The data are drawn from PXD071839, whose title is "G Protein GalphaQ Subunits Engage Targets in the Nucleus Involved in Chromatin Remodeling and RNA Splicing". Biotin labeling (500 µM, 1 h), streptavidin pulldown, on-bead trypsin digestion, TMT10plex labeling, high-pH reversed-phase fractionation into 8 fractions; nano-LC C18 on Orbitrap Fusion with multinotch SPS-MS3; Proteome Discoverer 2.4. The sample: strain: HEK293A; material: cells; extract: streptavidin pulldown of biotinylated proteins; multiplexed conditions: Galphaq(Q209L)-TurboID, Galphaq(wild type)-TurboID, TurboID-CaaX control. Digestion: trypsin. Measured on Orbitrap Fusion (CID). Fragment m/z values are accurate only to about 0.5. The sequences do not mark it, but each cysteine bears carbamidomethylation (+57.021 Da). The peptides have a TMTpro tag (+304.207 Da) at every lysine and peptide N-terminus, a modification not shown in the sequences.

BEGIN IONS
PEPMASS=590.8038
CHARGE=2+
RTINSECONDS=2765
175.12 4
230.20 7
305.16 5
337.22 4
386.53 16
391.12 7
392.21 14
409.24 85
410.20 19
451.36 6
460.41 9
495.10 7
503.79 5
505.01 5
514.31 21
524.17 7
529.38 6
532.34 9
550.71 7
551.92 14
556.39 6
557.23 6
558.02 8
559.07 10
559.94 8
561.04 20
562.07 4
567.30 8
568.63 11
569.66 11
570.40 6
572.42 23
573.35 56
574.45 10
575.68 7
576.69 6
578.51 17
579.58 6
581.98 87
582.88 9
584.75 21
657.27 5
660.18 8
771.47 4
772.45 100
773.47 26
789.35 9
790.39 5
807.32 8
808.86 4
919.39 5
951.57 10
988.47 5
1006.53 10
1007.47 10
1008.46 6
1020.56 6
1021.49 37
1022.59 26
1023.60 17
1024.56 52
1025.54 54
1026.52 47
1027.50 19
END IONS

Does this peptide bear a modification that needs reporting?
The answer is no.

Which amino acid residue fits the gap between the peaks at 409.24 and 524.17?
They sit 114.93 apart, and that matches aspartate (D) (residue mass 115.03).

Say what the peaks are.
175.12 = y_1 +R, 409.24 = y_3 +FS, 524.17 = y_4 +D, 789.35 = y_6 +HQ, 392.21 = b_1 +S, 529.38 = b_2 +H, 657.27 = b_3 +Q, 772.45 = b_4 +D, 919.39 = b_5 +F, 460.41 = b_5(2+), 1006.53 = b_6 +S, 771.47 = y_6-H2O, 988.47 = b_6-H2O, 581.98 = precursor-H2O(2+), 410.20 = y_3+i, 773.47 = b_4+i, 790.39 = y_6+i

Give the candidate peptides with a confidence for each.
SHQDFSR
Match probability: 90%

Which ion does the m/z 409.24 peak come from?
The peak at m/z 409.24 is assigned to y_3, which represents the last 3 residues (FSR), charge 1+.